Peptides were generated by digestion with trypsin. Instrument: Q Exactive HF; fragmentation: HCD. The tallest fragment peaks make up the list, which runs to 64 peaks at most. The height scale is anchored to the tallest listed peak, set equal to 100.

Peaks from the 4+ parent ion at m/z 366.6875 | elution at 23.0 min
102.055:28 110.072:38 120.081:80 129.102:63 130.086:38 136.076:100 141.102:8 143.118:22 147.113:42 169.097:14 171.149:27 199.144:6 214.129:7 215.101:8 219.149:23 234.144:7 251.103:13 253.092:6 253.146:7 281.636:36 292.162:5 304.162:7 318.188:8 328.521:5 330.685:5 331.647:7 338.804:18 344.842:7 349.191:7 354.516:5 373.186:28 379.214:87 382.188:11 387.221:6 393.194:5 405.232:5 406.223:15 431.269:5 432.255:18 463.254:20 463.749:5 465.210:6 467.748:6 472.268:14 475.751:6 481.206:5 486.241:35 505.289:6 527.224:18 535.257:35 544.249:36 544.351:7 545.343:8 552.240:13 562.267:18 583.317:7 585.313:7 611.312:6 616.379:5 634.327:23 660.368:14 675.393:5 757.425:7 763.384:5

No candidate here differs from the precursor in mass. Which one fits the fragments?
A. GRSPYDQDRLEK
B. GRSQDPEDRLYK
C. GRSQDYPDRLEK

GRSQDYPDRLEK (C).

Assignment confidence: near certain, 99%
Assignments:
ion	m/z
imm Y	136.076
y6^2+	379.214
y1-H2O	129.102
y1	147.113
y1-NH3	130.086
b5	544.249
imm E	102.055
b5-NH3	527.224
y5	660.368
y4	545.343
b2	214.129
y6	757.425
y6^3+	253.146
int. PDRLE	611.312
y5^2+	330.685